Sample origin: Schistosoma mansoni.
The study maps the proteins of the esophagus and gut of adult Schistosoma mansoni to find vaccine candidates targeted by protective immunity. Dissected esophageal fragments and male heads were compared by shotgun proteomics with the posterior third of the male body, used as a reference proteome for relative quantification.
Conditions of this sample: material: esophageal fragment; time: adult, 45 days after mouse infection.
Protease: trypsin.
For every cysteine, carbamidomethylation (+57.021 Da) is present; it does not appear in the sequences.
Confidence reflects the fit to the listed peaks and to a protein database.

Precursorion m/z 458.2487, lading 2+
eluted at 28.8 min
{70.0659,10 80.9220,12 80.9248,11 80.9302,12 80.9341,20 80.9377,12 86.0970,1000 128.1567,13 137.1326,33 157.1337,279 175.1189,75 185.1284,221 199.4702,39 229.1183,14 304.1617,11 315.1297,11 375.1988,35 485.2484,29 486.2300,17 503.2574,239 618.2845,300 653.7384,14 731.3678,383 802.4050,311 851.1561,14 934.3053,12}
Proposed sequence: IALDQAER
Confidence: very high
PTMs: none | Molecular formula: C38H66N12O14 | Calculated monoisotopic mass: 914.4821 Da | Mass error: +0.8 ppm | Explained intensity: 94% | Bond coverage: 7 of 7 | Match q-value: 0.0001 | Observed mass: 914.483 Da | Order not fixed by the main ion series: none
Matched peaks: 175.1189 [y(1)], 304.1617 [y(2)], 375.1988 [y(3)], 503.2574 [y(4)], 618.2845 [y(5)], 731.3678 [y(6)], 802.4050 [y(7)], 185.1284 [b(2)], 485.2484 [y(4)-18], 486.2300 [y(4)-17], 157.1337 [a(2)], 229.1183 [LD internal], 315.1297 [DQA internal], 86.0970 [imm L/I]